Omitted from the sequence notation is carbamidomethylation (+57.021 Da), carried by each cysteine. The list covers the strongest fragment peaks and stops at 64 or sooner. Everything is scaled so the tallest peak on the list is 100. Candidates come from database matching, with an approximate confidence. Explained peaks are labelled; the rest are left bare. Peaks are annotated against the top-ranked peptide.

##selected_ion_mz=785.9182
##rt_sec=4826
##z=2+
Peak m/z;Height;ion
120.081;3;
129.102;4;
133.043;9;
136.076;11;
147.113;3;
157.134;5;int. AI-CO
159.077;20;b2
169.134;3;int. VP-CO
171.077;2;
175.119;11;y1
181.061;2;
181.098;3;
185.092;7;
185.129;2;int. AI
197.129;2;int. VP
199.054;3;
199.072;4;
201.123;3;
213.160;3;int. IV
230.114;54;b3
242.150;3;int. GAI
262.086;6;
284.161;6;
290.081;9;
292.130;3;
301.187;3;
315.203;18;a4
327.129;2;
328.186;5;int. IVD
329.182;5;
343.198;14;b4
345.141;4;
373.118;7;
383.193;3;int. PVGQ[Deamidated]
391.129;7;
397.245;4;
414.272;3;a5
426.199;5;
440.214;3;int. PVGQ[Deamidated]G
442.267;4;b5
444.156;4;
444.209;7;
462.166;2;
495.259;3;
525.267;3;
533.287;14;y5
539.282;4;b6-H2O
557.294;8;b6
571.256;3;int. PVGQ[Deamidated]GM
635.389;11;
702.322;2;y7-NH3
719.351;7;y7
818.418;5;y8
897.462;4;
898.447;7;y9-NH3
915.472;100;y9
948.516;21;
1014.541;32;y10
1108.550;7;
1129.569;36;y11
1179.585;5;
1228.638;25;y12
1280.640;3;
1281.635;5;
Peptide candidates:
1. TGAIVDVPVGQ[Deamidated]GMLGR - 95%
PTMs: deamidation on Q11
Formula: C67H115N19O22S
Intensity explained: 68%
Cleavages seen: 10 of 15
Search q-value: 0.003

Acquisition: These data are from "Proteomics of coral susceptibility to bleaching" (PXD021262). Recorded for this sample: organism: Montipora capitata; material: coral tissue and skeletal matrix. Protease used: trypsin. Run on Q Exactive, fragmented with HCD.